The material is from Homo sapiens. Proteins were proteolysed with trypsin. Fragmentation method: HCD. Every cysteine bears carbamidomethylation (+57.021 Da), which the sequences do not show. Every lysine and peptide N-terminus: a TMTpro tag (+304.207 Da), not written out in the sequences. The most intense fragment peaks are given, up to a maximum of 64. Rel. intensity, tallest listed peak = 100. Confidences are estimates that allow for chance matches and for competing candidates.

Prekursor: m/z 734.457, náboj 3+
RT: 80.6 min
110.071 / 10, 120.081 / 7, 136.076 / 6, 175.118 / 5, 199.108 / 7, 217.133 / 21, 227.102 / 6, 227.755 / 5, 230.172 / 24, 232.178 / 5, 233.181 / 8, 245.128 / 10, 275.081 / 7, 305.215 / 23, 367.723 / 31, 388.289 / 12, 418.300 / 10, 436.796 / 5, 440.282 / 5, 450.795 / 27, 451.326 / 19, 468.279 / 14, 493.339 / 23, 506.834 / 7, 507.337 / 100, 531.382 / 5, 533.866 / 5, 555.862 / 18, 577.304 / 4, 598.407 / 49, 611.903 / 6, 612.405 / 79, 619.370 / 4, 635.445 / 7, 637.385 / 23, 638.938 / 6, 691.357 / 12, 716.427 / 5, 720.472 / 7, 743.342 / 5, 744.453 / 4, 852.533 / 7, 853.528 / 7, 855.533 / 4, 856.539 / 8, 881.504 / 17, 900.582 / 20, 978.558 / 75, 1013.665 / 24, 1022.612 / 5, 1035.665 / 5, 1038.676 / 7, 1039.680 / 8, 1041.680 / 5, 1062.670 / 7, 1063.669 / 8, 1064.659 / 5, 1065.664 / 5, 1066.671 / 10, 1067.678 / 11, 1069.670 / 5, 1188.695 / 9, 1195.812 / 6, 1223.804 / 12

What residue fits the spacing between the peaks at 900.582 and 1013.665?
gap=113.083; residue=leucine or isoleucine (L/I); residue mass=113.084

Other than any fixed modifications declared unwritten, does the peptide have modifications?
No modifications to list.

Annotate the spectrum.
451.326: y_1, 637.385: y_3, 367.723: y_4++, 881.504: y_5, 978.558: y_6, 1188.695: y_8, 468.279: b_1, 900.582: b_2, 450.795: b_2++, 1013.665: b_3, 507.337: b_3++, 555.862: b_4++, 1223.804: b_5, 612.405: b_5++, 619.370: y_3-H2O, 716.427: y_4-H2O, 440.282: a_1, 1195.812: a_5, 199.108: internal PE-CO, 217.133: internal PF-CO, 227.102: internal PE, 245.128: internal PF, 120.081: imm. F, 136.076: imm. Y, 305.215: intact tag

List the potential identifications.
YKLPIPFPEGK (99%)

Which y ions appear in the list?
y1, y3, y4, y5, y6 and y8.

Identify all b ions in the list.
b1, b2, b3, b4 and b5.

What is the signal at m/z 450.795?
m/z 450.795: b_2++, the first 2 residues (YK), charge 2+.

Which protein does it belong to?
Serine/threonine-protein kinase VRK2 (VRK2, Q86Y07), residues 9 to 19.